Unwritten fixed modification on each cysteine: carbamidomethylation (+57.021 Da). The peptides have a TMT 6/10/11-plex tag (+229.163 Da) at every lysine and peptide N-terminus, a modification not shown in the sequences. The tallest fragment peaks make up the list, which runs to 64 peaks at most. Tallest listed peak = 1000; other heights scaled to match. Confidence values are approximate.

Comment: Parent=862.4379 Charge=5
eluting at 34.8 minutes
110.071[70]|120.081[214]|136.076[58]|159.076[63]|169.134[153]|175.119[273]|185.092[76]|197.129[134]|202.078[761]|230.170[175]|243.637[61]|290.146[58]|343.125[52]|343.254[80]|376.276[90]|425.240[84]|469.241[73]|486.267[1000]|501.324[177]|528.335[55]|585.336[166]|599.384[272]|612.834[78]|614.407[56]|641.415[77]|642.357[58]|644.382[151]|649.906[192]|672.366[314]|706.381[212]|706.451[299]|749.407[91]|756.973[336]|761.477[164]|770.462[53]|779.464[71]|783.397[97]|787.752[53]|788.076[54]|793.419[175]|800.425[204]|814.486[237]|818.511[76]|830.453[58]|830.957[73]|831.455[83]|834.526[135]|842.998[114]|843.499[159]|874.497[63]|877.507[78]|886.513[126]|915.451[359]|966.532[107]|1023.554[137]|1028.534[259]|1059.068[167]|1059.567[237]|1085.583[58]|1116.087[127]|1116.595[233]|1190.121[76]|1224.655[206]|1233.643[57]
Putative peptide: IVSDKPVTLTN[+0.9840]GSCNANFSASTTGSDPVLDQSVPVDR (98%)
Chemical formula: C177[13C]8H301N47[15N]2O66S; Error: -2.4 ppm; Backbone bonds with an ion: 23 of 36; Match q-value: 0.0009; Residues whose order the peaks leave open: V2-D4, P6-V7, F18-D26, P27-V28, P34-V35
Labelled peaks: {"486.267": "y4", "915.451": "y8", "756.973": "b10²⁺", "672.366": "y6", "706.451": "b9²⁺", "175.119": "y1", "599.384": "b7²⁺", "1028.534": "y9", "814.486": "b11²⁺", "1059.567": "b16²⁺ 13C", "1116.595": "b17²⁺ 13C", "120.081": "imm(F)", "1224.655": "y11", "800.425": "y7", "649.906": "b8²⁺", "501.324": "b5²⁺", "230.170": "cleaved tag", "1059.068": "b16²⁺", "585.336": "y5", "843.499": "b12²⁺ 13C", "169.134": "internal-PV-CO", "644.382": "b4", "1023.554": "b15²⁺", "197.129": "internal-PV", "1116.087": "b17²⁺", "886.513": "b13²⁺", "842.998": "b12²⁺", "966.532": "b14²⁺", "783.397": "y7-NH3", "425.240": "internal-DPVL", "343.254": "b1", "612.834": "y11²⁺", "877.507": "b13-H2O²⁺", "469.241": "y4-NH3", "159.076": "internal-SA", "243.637": "y4²⁺", "290.146": "y2"}

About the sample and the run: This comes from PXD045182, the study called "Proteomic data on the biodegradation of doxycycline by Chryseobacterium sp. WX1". Sample: Chryseobacterium sp. P567. Recorded for this sample: strain: WX1; material: cells; time: 24 h; medium: doxycycline degradation medium. Digest: trypsin. Acquisition: HCD on Orbitrap Exploris 480.